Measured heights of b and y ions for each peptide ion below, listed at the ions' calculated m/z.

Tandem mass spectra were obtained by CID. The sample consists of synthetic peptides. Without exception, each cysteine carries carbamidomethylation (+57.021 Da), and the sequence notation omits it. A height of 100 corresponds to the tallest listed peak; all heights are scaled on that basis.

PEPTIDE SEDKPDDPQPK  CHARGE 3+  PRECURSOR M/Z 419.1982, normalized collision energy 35
217.082[23%] [b2]
235.142[5%] [y4++]
244.166[7%] [y2]
292.656[1%] [y5++]
332.109[2%] [b3]
336.645[3%] [b6++]
372.224[2%] [y3]
394.159[16%] [b7++]
398.695[4%] [y7++]
442.685[1%] [b8++]
460.204[1%] [b4]
462.743[6%] [y8++]
469.277[38%] [y4]
506.715[2%] [b9++]
520.256[100%] [y9++]
584.304[10%] [y5]
787.310[2%] [b7]
796.384[10%] [y7]

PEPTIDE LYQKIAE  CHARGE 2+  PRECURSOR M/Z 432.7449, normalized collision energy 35
148.060[6%] [y1]
219.098[5%] [y2]
277.155[36%] [b2]
294.671[1%] [y5++]
359.218[2%] [b6++]
376.203[5%] [y6++]
405.213[6%] [b3]
460.277[13%] [y4]
533.308[2%] [b4]
588.335[100%] [y5]
646.392[6%] [b5]
717.429[14%] [b6]
751.398[10%] [y6]

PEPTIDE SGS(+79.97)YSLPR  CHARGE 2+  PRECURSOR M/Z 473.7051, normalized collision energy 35
145.061[3%] [b2]
175.119[12%] [y1]
272.172[100%] [y2]
312.059[8%] [b3]
318.179[1%] [y5++]
385.256[31%] [y3]
401.678[6%] [y6++]
430.189[6%] [y7++]
562.154[4%] [b5]
635.351[19%] [y5]
675.239[6%] [b6]
772.291[3%] [b7]
802.349[6%] [y6]

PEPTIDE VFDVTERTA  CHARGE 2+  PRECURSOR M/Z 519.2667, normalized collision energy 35
191.103[9%] [y2]
247.144[39%] [b2]
289.151[3%] [y5++]
347.204[13%] [y3]
362.171[34%] [b3]
396.198[4%] [y7++]
424.219[4%] [b7++]
461.239[47%] [b4]
469.733[14%] [y8++]
474.743[54%] [b8++]
476.246[31%] [y4]
562.287[8%] [b5]
577.294[72%] [y5]
676.362[20%] [y6]
691.330[3%] [b6]
791.389[100%] [y7]
847.431[16%] [b7]
938.458[3%] [y8]

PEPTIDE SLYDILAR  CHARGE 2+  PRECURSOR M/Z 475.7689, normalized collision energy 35
175.119[3%] [y1]
201.123[29%] [b2]
246.156[12%] [y2]
359.240[17%] [y3]
364.187[10%] [b3]
375.711[17%] [y6++]
432.253[2%] [y7++]
472.324[1%] [y4]
587.351[24%] [y5]
592.298[9%] [b5]
705.382[8%] [b6]
750.414[100%] [y6]
776.419[3%] [b7]

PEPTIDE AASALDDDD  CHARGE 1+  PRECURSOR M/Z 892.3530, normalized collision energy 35
364.099[2%] [y3]
414.235[28%] [b5]
479.126[5%] [y4]
529.262[28%] [b6]
592.210[34%] [y5]
644.289[36%] [b7]
663.247[37%] [y6]
750.279[58%] [y7]
759.316[100%] [b8]

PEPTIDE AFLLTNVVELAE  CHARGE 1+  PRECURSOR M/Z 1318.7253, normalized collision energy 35
660.372[1%] [b6]
759.440[9%] [b7]
773.404[2%] [y7]
858.508[16%] [b8]
874.452[3%] [y8]
987.536[28%] [y9]
1100.620[63%] [y10]
1171.672[100%] [b11]

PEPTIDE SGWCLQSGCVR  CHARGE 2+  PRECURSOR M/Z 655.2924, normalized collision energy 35
274.187[11%] [y2]
331.140[20%] [b3]
434.218[18%] [y3]
490.226[18%] [y8++]
491.171[85%] [b4]
578.271[100%] [y5]
583.266[65%] [y9++]
604.255[45%] [b5]
611.776[24%] [y10++]
706.330[96%] [y6]
732.313[31%] [b6]
819.345[85%] [b7]
876.367[11%] [b8]
979.445[51%] [y8]
1036.397[7%] [b9]
1135.466[16%] [b10]

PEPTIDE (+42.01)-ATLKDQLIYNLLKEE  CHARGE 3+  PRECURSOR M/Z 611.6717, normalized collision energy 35
215.103[1%] [b2]
259.645[1%] [y4++]
277.103[8%] [y2]
328.187[2%] [b3]
350.187[2%] [b6++]
373.208[2%] [y6++]
405.198[29%] [y3]
406.729[8%] [b7++]
454.740[14%] [y7++]
456.282[10%] [b4]
463.271[25%] [b8++]
511.282[23%] [y8++]
518.282[47%] [y4]
544.803[18%] [b9++]
567.824[28%] [y9++]
571.309[2%] [b5]
601.824[30%] [b10++]
631.366[10%] [y5]
658.366[100%] [b11++]
689.367[2%] [y11++]
699.367[8%] [b6]
714.909[56%] [b12++]
745.409[16%] [y6]
753.414[3%] [y12++]
778.956[11%] [b13++]
809.956[3%] [y13++]
812.451[32%] [b7]
843.477[58%] [b14++]
860.480[7%] [y14++]
908.472[20%] [y7]
925.535[24%] [b8]
1021.556[1%] [y8]
1088.599[3%] [b9]
1202.642[3%] [b10]
1315.726[2%] [b11]
1428.810[3%] [b12]

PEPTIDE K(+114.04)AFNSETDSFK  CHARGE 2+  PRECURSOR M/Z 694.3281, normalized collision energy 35
294.181[4%] [y2]
314.182[24%] [b2]
381.213[19%] [y3]
461.251[27%] [b3]
496.240[8%] [y4]
547.741[1%] [b9++]
575.294[10%] [b4]
597.288[18%] [y5]
662.326[5%] [b5]
726.330[12%] [y6]
791.368[7%] [b6]
813.362[37%] [y7]
892.416[4%] [b7]
927.405[48%] [y8]
1007.443[15%] [b8]
1074.474[100%] [y9]
1094.475[4%] [b9]
1145.511[14%] [y10]
1241.543[7%] [b10]

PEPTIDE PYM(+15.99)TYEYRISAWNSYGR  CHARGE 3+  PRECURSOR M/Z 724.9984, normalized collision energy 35
261.123[6%] [b2]
391.683[1%] [y6++]
395.204[2%] [y3]
408.159[8%] [b3]
470.717[3%] [y8++]
482.236[3%] [y4]
509.206[2%] [b4]
560.742[5%] [b8++]
596.279[7%] [y5]
605.310[5%] [y10++]
617.284[5%] [b9++]
660.800[2%] [b10++]
672.270[4%] [b5]
686.841[62%] [y11++]
696.319[5%] [b11++]
751.363[21%] [y12++]
782.358[8%] [y6]
789.358[2%] [b12++]
801.312[7%] [b6]
832.894[25%] [y13++]
846.380[3%] [b13++]
853.395[6%] [y7]
883.418[64%] [y14++]
940.427[5%] [y8]
956.936[100%] [y15++]
999.938[1%] [b16++]
1038.468[36%] [y16++]
1053.511[4%] [y9]